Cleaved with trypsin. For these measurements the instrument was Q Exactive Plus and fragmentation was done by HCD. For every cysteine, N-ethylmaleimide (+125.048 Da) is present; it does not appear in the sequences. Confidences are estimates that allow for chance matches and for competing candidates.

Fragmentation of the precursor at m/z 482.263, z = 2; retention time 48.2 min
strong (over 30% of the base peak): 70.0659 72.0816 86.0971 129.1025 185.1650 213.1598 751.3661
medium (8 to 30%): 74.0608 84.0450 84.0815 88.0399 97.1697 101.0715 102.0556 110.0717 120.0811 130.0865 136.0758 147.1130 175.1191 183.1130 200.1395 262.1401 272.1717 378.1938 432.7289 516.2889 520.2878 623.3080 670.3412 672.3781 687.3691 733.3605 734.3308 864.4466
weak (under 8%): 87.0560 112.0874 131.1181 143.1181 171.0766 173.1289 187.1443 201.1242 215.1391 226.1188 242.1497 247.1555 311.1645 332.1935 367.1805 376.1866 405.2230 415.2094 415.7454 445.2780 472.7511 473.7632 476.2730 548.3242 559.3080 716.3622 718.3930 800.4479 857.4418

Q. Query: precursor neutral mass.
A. 962.511 Da, i.e. (m/z − 1.00728) × 2.

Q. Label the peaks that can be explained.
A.
72.0816: V immonium
74.0608: T immonium
84.0450: Q-NH3 immonium
84.0815: K-NH3 immonium
86.0971: L/I immonium
88.0399: D immonium
101.0715: Q immonium
129.1025: y1-H2O
130.0865: y1-NH3
147.1130: y1
185.1650: a2
187.1443: int. TI-CO
213.1598: b2
215.1391: int. TI
242.1497: int. LQ
262.1401: y2
367.1805: y6-H2O++
376.1866: y6++
432.7289: y7++
476.2730: y4
559.3080: y5-CH4SO
623.3080: y5
687.3691: y6-CH4SO
733.3605: y6-H2O
751.3661: y6
800.4479: y7-CH4SO
864.4466: y7

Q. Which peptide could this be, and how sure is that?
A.
1) VLQM(+15.99)TIDK, probability 99%

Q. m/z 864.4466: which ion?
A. It is y7 at m/z 864.4466: the last 7 residues (LQMTIDK), charge 1+.